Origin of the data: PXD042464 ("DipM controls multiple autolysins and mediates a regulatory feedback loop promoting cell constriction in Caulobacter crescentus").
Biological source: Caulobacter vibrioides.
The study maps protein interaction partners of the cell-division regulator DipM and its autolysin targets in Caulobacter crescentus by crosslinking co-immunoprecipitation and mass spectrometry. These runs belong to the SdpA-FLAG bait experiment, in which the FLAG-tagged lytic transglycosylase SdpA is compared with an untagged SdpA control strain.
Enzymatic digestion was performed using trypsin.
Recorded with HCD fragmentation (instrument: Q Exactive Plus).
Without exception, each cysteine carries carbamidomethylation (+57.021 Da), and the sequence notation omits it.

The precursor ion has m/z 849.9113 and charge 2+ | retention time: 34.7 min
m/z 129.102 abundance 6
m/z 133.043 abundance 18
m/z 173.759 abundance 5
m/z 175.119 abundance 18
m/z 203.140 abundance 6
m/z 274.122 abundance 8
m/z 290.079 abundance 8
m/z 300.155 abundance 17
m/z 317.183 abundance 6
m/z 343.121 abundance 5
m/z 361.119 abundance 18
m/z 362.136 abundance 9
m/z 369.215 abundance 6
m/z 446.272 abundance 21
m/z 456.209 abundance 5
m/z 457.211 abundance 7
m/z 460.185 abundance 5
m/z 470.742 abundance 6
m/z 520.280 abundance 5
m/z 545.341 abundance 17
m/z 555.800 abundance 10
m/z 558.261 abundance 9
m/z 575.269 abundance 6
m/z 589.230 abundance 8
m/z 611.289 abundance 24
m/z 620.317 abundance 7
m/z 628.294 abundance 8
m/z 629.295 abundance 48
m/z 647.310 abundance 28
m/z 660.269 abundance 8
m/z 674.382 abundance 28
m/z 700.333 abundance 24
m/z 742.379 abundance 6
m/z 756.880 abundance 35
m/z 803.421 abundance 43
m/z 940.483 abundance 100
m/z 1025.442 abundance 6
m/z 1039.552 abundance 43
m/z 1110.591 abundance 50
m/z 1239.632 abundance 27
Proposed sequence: ADLCEAVHEEVGLTR
Confidence: 0.99
Molecular formula: C70H115N21O26S
Bonds covered: 11 of 14
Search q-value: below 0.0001
Precursor neutral mass: 1697.808 Da
Interpreted peaks: y1 (175.12) | y4 (446.27) | y5 (545.34) | y6 (674.38) | y7 (803.42) | y8 (940.48) | y8 2+ (470.74) | y9 (1039.55) | y9 2+ (520.28) | y10 (1110.59) | y10 2+ (555.80) | y11 (1239.63) | y11 2+ (620.32) | y12 2+ (700.33) | y13 2+ (756.88) | b3 (300.16) | b4 (460.19) | b5 (589.23) | b6 (660.27) | b9 (1025.44) | int(LC) (274.12) | int(CE) (290.08) | int(CEA) (361.12) | Imm-C(cam) (133.04)